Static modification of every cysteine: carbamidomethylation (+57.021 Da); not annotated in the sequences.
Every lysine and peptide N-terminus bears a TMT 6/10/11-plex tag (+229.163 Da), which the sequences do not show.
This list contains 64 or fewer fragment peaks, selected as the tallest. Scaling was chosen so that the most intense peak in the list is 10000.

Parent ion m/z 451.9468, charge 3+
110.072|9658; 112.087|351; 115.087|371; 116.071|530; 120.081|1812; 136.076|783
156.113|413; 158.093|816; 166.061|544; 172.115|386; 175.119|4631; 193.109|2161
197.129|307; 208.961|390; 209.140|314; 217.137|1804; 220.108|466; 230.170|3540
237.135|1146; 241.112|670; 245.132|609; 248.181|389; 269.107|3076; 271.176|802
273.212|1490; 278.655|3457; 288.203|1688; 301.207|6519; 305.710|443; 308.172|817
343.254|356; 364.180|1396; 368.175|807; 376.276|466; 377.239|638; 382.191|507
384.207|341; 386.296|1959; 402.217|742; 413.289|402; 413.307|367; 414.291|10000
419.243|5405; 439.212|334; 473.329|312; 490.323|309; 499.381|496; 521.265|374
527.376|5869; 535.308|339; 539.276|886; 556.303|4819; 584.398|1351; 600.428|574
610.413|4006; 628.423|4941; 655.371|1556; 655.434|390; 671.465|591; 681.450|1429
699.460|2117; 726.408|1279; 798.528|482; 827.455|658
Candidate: AILTAVHMIR
Estimated probability: 99%
Mods: only the fixed ones
Chemical formula: C58[13C]4H109N16[15N]O14S
Monoisotopic mass: 1352.8165 Da
Share of listed intensity explained: 85%
Source protein: AP-1 complex subunit gamma-like 2 (AP1G2, O75843)
Protein's organism: Homo sapiens
Marked peaks: 414.291 = b2, 110.072 = immonium H, 301.207 = b1, 527.376 = b3, 419.243 = y3, 628.423 = b4, 556.303 = y4, 175.119 = y1, 610.413 = b4-H2O, 230.170 = cleaved tag, 278.655 = y4++, 269.107 = HM internal, 699.460 = b5, 386.296 = a2, 217.137 = MI-CO internal, 288.203 = y2, 655.371 = y5, 273.212 = a1, 681.450 = b5-H2O, 726.408 = y6, 237.135 = VH internal, 539.276 = y4-NH3, 308.172 = AVH internal, 158.093 = y1-NH3, 368.175 = VHM internal, 271.176 = y2-NH3, 402.217 = y3-NH3, 241.112 = HM-CO internal, 827.455 = y7, 245.132 = MI internal, 671.465 = a5, 600.428 = a4, 382.191 = HMI internal, 499.381 = a3, 798.528 = b6, 112.087 = immonium R-NH3, 439.212 = AVHM internal, 209.140 = VH-CO internal

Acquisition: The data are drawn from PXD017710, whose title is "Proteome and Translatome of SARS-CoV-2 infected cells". Sample from Homo sapiens. The sample: run type: fraction series; material: cells; fraction: 8. Digest: trypsin. How were the spectra acquired? On Q Exactive HF, using HCD.